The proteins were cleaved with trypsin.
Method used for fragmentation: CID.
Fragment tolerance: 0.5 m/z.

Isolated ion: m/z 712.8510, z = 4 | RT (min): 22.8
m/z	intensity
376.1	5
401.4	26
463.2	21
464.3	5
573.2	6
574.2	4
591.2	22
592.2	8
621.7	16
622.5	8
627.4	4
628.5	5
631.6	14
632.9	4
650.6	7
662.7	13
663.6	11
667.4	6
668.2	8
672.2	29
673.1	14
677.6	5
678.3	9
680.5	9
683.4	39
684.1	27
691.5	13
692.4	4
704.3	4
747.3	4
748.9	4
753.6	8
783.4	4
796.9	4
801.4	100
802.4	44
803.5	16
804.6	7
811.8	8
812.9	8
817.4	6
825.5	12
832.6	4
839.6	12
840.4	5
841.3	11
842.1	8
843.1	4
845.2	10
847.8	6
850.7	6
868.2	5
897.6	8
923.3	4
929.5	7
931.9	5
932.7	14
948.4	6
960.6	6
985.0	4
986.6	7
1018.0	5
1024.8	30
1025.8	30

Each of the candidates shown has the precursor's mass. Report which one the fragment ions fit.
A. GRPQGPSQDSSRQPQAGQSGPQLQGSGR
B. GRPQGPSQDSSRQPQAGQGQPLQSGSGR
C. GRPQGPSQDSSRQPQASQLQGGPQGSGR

The answer is GRPQGPSQDSSRQPQAGQGQPLQSGSGR, option B. Compare the matched b and y ions: 14 for A, 22 for B and 11 for C.

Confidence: 0.99
Annotated peaks: y(4) (376.1), y(5) (463.2), y(6) (591.2), y(7) (704.3), y(8) (801.4), y(8)++ (401.4), y(9) (929.5), y(10) (986.6), b(7) (680.5), b(9) (923.3), b(13)++ (691.5), b(16)++ (839.6), b(18)++ (931.9), b(19)++ (960.6), b(20)++ (1024.8), b(20)+++ (683.4), y(8)-H2O (783.4), b(18)+++ or y(13)++ (621.7), y(5) isotope (464.3), y(6) isotope (592.2), y(8) isotope (802.4)